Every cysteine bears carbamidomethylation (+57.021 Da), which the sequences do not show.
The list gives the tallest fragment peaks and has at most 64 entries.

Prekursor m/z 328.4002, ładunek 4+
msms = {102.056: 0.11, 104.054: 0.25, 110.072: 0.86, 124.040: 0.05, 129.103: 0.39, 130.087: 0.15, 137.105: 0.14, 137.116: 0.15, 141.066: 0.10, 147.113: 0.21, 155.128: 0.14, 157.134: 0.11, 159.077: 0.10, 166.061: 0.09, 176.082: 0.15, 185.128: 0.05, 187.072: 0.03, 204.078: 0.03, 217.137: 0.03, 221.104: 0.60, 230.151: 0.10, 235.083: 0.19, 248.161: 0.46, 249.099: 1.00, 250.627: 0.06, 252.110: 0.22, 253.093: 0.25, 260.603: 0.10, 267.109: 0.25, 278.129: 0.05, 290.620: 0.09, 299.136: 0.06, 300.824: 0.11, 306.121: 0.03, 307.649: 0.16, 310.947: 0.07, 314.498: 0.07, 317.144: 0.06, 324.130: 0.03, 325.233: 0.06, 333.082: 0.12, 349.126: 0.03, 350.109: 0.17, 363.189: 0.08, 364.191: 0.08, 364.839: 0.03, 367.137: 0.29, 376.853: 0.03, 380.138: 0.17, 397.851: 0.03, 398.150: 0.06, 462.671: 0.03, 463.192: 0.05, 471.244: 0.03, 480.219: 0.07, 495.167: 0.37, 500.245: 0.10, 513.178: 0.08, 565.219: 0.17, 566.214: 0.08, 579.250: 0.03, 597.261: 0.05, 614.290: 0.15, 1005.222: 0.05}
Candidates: {"EHMDAINHDTK": 0.99}
Mods: none
Molecular formula: C53H83N17O20S
Mass error: -0.3 ppm
Explained intensity: 66%
Source protein: Structural maintenance of chromosomes protein 3 (SMC3, Q9UQE7)
Location: 910-920
Protein's organism: Homo sapiens
Precursor neutral mass: 1309.572 Da
Explained peaks:
147.113,y1
248.161,y2
363.189,y3
500.245,y4
250.627,y4^2+
614.290,y5
307.649,y5^2+
364.191,y6^2+
267.109,b2
398.150,b3
513.178,b4
129.103,y1-H2O
130.087,y1-NH3
230.151,y2-H2O
597.261,y5-NH3
299.136,y5-NH3^2+
249.099,b2-H2O
380.138,b3-H2O
495.167,b4-H2O
102.056,a1
157.134,internal-AI-CO
159.077,internal-DA-CO
185.128,internal-AI
187.072,internal-DA
252.110,internal-NH
253.093,internal-HD
367.137,internal-NHD
480.219,internal-INHD
104.054,immonium M
110.072,immonium H

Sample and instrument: The sample is from Homo sapiens. Sample details: material: cultured cells; method: SILAC triplex (light, medium, heavy), Q Exactive HCD DDA; mixed cell types: embryonic stem cells, embryonic stem cell-derived MSC, bone marrow-derived MSC; extract: cytosolic protein fraction; fraction: 4. Digestion was done with trypsin. Note that fragmentation was by HCD.